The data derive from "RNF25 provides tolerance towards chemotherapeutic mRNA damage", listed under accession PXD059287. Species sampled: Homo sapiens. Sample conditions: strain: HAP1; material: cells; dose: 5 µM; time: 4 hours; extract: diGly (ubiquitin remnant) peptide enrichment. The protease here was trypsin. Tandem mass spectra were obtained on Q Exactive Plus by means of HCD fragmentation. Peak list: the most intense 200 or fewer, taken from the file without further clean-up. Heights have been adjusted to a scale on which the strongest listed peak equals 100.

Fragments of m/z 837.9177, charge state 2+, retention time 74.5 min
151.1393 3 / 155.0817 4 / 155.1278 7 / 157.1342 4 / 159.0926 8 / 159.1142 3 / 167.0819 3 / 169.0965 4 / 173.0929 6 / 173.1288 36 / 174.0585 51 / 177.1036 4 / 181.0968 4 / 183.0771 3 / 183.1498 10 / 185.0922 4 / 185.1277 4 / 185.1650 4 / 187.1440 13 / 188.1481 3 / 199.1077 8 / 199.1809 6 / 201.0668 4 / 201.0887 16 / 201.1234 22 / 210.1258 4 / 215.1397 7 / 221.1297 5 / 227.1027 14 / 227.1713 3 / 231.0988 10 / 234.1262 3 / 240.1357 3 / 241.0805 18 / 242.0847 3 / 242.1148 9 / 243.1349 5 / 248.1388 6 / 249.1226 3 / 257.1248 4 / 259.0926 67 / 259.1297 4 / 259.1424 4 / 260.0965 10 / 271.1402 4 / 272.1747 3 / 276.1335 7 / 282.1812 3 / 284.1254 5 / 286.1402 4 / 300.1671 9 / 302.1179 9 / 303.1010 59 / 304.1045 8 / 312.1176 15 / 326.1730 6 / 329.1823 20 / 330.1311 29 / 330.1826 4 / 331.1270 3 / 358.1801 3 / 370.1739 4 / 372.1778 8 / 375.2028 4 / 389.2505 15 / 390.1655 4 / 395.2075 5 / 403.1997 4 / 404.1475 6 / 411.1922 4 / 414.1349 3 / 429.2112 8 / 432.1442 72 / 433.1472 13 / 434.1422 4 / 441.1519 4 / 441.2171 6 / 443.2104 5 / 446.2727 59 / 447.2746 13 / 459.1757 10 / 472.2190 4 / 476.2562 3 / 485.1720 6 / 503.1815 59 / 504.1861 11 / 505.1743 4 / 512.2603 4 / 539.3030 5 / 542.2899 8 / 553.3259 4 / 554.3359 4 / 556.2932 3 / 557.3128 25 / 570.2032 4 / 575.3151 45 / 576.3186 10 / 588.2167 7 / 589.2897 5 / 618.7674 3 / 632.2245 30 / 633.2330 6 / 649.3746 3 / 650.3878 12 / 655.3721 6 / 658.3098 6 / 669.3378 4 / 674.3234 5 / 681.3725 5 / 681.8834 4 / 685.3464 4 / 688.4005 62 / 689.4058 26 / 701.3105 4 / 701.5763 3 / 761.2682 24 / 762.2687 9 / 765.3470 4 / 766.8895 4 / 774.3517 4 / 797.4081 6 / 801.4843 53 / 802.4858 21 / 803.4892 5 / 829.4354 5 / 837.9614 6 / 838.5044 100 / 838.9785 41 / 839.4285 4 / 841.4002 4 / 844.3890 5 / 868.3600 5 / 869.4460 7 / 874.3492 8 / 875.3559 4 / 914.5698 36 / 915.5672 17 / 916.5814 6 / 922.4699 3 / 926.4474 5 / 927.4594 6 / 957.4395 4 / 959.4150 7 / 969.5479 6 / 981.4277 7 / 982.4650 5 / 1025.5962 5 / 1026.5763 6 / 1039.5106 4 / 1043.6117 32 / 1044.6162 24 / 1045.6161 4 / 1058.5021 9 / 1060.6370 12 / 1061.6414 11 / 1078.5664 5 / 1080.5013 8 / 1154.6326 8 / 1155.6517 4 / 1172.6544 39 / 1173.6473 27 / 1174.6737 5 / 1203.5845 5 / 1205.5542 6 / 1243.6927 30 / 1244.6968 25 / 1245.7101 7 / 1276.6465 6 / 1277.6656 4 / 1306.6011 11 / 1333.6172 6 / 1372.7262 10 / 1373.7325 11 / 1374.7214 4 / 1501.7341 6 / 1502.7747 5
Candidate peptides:
  [Acetyl]-MEEAEELLLEGK[GG]K, 0.98
PTMs: acetylation on the N-terminus and a diglycine remnant of ubiquitin on K12
Formula: C71H119N17O27S
Cleavages seen: 11 of 12
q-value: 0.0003
Protein match: Zinc finger protein 408 (ZNF408, Q9H9D4)
Species: Homo sapiens
Order not fixed by the main ion series: K12-K13
Annotated peaks: 432.1442: b3 | 259.0926: int EE | 688.4005: y5 | 303.1010: b2 | 446.2727: y3 | 503.1815: b4 | 801.4843: y6 | 174.0585: b1 | 575.3151: y4 | 1172.6544: y9 | 914.5698: y7 | 1043.6117: y8 | 1243.6927: y10 | 632.2245: b5 | 330.1311: int EEA | 689.4058: y5 iso1 | 1244.6968: y10 iso1 | 1044.6162: y8 iso1 | 761.2682: b6 | 802.4858: y6 iso1 | 241.0805: int EE-H2O | 915.5672: y7 iso1 | 201.0887: int EA | 312.1176: int EEA-H2O | 389.2505: y2 | 433.1472: b3 iso1 | 447.2746: y3 iso1 | 504.1861: b4 iso1 | 1373.7325: y11 iso1 | 576.3186: y4 iso1 | 459.1757: int EEAE | 260.0965: int EE iso1 | 231.0988: int EE-CO | 1372.7262: y11 | 762.2687: b6 iso1 | 300.1671: int GK[GG] | 874.3492: b7 | 304.1045: b2 iso1 | 372.1778: int EEL | 429.2112: int EGK[GG] | 1245.7101: y10 iso2 | 215.1397: int EL-CO | 1026.5763: y8-NH3 | 404.1475: a3 | 485.1720: b4-H2O | 173.0929: int EA-CO | 633.2330: b5 iso1 | 243.1349: int EL | 1025.5962: y8-H2O | 803.4892: y6 iso2 | 875.3559: b7 iso1 | 1045.6161: y8 iso2 | 183.0771: int EA-H2O | 414.1349: b3-H2O | 242.0847: int EE-H2O iso1 | 272.1747: int GK[GG]-CO